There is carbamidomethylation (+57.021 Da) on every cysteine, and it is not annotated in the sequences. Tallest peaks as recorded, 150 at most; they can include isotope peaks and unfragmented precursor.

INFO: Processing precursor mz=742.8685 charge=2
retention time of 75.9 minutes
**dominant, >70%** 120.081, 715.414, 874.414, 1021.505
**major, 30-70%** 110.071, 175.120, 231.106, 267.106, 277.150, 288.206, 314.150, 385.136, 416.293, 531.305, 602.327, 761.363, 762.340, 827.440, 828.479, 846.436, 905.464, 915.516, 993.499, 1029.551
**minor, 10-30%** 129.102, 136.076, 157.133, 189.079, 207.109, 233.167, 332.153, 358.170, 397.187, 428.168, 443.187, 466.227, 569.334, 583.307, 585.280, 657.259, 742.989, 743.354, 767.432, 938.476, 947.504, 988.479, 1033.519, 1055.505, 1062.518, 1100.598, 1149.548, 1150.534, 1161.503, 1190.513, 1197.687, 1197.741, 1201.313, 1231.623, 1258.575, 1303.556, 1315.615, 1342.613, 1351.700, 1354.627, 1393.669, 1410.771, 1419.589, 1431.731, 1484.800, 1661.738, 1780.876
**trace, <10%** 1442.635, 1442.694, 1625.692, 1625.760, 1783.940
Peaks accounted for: 175.120: y1, 385.136: b4, 602.327: y5, 657.259: b7, 715.414: y6, 828.479: y7, 915.516: y8, 1029.551: y9, 1100.598: y10
Candidate: [Gln->pyro-Glu]-QDTGANSILQDIAR
Confidence: almost certain
PTMs: cyclisation to pyroglutamate on the N-terminus | Elemental formula: C61H101N19O24 | Backbone bonds with an ion: 7 of 13 | Measured neutral mass: 1483.722 Da | Residues whose order the peaks leave open: Q1-G4, Q10-A13

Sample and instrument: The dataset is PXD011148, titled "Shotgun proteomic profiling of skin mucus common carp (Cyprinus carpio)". The sample was prepared from Cyprinus carpio. Mucus solubilized in urea/thiourea/CHAPS lysis buffer, sonicated; 1D SDS-PAGE, silver staining, in-gel trypsin digestion; nano-LC on a 25 cm PepMap C18 column, TripleTOF 5600+ with IDA library runs and SWATH quantification. The protease used was trypsin. Spectra from TripleTOF 5600.